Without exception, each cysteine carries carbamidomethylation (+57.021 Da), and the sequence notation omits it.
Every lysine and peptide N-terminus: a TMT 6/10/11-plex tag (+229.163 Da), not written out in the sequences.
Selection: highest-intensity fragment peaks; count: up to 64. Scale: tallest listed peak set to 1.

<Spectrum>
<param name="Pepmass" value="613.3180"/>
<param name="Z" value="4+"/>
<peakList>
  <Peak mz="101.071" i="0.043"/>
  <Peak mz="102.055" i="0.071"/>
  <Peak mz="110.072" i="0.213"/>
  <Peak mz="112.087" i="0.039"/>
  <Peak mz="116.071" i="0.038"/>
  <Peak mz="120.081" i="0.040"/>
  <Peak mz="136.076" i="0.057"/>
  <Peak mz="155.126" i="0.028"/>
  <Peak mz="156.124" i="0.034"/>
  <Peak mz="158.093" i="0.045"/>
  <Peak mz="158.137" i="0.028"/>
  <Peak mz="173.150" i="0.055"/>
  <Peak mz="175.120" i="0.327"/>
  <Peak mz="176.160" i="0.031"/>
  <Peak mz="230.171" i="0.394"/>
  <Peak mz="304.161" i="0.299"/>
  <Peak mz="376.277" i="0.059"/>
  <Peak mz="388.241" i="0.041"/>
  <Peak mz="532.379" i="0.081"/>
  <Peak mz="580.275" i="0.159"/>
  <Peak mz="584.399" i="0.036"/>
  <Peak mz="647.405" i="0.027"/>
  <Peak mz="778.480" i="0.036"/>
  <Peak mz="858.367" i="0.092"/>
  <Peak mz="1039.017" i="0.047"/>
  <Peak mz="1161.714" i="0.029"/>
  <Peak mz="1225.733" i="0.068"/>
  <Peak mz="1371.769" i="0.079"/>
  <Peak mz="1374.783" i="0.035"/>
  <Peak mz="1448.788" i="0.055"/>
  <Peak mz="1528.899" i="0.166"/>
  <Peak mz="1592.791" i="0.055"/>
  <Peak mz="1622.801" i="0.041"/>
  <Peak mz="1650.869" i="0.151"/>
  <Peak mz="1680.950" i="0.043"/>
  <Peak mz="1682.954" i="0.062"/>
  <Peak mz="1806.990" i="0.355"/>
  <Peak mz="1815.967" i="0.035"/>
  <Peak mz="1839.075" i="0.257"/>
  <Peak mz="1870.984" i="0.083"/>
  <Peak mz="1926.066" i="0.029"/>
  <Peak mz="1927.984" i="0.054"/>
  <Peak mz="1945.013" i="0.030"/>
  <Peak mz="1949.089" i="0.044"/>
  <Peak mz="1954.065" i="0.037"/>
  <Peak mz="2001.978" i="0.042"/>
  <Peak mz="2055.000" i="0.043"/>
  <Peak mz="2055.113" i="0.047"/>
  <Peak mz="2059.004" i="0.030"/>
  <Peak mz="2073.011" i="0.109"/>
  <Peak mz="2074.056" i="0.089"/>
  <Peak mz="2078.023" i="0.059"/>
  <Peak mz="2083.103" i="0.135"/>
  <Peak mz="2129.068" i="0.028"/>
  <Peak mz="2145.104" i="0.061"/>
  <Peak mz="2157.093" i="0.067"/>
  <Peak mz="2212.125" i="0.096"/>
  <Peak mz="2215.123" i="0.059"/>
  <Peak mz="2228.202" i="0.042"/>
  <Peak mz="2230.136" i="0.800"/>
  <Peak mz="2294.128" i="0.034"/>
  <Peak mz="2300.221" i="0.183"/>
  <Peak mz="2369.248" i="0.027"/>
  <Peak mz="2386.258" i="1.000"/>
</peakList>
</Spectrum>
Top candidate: M(ox)EEKQKDYDFEER, 0.99
Modified residues: oxidation on M1
Formula: C98[13C]12H171N22[15N]3O35S
Calculated mass: 2449.2404 Da
Bonds covered: 7 of 12
Taxon: Homo sapiens
What each peak is: y1 at 175.120, y2 at 304.161, y4 at 580.275, y6 at 858.367, y10 at 1815.967, y11 at 1945.013, y12 at 2074.056, b9 at 1870.984, y1-NH3 at 158.093, y11-NH3 at 1927.984, b7-CH4SO at 1528.899, b9-CH4SO at 1806.990, b10-CH4SO at 1954.065, b11-CH4SO at 2083.103, imm Q at 101.071, imm E at 102.055, imm R-NH3 at 112.087, imm F at 120.081, imm Y at 136.076, intact tag at 230.171

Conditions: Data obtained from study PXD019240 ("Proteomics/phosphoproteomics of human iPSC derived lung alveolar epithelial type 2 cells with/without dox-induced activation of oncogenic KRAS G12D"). The sample was obtained from Homo sapiens. Sample conditions: strain: iPSC line with NKX2-1 GFP and SFTPC tdTomato reporters; material: iPSC-derived alveolar epithelial type 2 cells; genotype: doxycycline-inducible KRAS G12D in AAVS1; extract: whole proteome; tmt mix: doxycycline vs vehicle. The peptides result from digestion with trypsin. Acquired on Q Exactive HF-X. Fragment m/z values are singly charged equivalents where a charge could be assigned, and as recorded otherwise.